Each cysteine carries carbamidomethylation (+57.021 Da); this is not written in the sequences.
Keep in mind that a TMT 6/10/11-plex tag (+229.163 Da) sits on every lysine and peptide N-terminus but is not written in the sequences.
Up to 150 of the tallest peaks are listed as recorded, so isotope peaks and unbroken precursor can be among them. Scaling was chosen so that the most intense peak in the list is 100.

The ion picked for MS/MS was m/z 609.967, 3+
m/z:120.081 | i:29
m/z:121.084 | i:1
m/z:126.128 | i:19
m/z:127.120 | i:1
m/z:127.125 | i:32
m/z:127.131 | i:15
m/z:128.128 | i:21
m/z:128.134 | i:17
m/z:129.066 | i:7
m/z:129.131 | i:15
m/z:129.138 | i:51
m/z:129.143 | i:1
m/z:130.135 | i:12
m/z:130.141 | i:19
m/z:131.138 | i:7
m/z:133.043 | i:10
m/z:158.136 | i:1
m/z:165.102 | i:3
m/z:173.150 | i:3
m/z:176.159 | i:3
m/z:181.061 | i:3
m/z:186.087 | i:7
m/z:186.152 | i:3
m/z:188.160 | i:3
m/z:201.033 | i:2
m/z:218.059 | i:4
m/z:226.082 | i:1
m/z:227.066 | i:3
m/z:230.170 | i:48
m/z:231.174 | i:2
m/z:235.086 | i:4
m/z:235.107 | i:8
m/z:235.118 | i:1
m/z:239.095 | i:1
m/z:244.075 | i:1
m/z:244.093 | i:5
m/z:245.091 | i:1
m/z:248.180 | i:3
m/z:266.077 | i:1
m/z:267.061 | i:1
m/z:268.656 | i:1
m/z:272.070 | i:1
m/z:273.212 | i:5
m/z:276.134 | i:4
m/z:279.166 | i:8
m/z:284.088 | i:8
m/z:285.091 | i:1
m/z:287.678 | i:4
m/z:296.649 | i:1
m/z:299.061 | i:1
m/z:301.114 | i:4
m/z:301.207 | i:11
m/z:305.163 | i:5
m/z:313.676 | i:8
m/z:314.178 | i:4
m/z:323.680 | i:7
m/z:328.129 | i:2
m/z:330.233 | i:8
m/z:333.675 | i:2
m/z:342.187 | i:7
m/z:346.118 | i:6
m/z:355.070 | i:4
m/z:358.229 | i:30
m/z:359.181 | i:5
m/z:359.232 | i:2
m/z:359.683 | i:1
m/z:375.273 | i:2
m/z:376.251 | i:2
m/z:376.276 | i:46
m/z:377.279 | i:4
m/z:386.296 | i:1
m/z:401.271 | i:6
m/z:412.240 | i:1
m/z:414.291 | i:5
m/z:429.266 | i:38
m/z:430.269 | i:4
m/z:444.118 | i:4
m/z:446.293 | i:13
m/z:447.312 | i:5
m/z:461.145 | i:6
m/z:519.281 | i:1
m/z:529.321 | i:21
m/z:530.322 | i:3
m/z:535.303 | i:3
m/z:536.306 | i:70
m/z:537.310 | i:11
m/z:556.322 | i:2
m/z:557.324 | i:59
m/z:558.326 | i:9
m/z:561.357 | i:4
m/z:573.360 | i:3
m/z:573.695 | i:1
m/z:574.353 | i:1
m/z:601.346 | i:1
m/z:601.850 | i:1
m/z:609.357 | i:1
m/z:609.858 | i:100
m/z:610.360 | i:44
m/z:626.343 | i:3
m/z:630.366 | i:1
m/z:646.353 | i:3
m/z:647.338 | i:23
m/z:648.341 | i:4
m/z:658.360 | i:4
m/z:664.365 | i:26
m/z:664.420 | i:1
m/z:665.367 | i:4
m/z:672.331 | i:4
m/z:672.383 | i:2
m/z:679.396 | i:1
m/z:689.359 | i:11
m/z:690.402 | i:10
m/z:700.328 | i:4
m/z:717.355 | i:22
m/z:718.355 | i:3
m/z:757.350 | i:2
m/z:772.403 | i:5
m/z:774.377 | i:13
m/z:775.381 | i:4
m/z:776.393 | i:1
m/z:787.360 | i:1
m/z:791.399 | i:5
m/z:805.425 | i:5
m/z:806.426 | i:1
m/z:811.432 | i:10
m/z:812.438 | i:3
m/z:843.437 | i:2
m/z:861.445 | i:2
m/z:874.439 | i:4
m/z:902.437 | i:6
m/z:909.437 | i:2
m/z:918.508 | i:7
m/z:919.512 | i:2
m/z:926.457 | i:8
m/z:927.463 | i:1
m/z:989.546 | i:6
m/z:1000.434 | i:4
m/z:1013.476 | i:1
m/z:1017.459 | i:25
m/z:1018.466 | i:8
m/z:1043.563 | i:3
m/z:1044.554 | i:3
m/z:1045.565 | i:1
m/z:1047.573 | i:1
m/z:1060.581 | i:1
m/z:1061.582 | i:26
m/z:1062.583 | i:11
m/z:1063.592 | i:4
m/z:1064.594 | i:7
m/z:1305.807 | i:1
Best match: QAQCGQDFQCK - almost certain
Mods: only the fixed ones
Formula: C70[13C]8H124N20[15N]2O24S2
Theoretical neutral mass: 1826.8809 Da
Matched intensity: 63%
Cleavages seen: 10 of 10
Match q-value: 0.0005
Taxon: Homo sapiens
Labelled peaks:
- 536.306: y(2)
- 557.324: b(3)
- 129.138: reporter
- 230.170: cleaved tag
- 376.276: y(1)
- 429.266: b(2)
- 127.125: reporter
- 358.229: b(1)
- 120.081: immonium F
- 664.365: y(3)
- 1017.459: b(7)
- 647.338: y(3)-NH3
- 717.355: b(4)
- 128.128: reporter
- 130.141: reporter
- 126.128: reporter
- 128.134: reporter
- 127.131: reporter
- 129.131: reporter
- 774.377: b(5)
- 130.135: reporter
- 537.310: y(2) M+1
- 689.359: a(4)
- 811.432: y(4)
- 133.043: immonium C(cam)
- 558.326: b(3) M+1
- 330.233: a(1)
- 926.457: y(5)
- 1018.466: b(7) M+1
- 131.138: reporter
- 186.087: int GQ
- 346.118: int QCG
- 902.437: b(6)
- 401.271: a(2)
- 461.145: int CGQD
- 244.093: int QD
- 301.114: int GQD
- 218.059: int CG
- 775.381: b(5) M+1
- 665.367: y(3) M+1
- 1000.434: b(7)-NH3
- 377.279: y(1) M+1
- 874.439: a(6)
- 648.341: y(3)-NH3 M+1
- 430.269: b(2) M+1
- 276.134: int FQ
- 718.355: b(4) M+1
- 646.353: y(3)-H2O
- 812.438: y(4) M+1
- 231.174: cleaved tag M+1
- 359.232: b(1) M+1
- 757.350: b(5)-NH3
- 909.437: y(5)-NH3
- 927.463: y(5) M+1
- 127.120: reporter
- 268.656: y(2)^2
- 412.240: b(2)-NH3
- 519.281: y(2)-NH3
- 129.143: reporter
- 121.084: immonium F M+1
Likely co-fragmented peptide: ALDENAK, charge 2, m/z 609.86; its peaks: b(2) 414.291, y(2) 447.312, b(3) 529.321, y(3) 561.357, b(4) 658.360, y(4) 690.402, b(5) 772.403, y(5) 805.425, b(6) 843.437, y(6) 918.508

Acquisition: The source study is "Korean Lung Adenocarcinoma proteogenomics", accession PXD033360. The sample under study is from Homo sapiens. The sample: material: lung tissue; clinical group: never-smoker lung adenocarcinoma without EGFR or ALK alteration; extract: tryptic peptides, high-pH reversed-phase fraction, global proteome; fraction: 7. Digestion enzyme: trypsin. The instrument in this experiment was Q Exactive; ions were fragmented by HCD.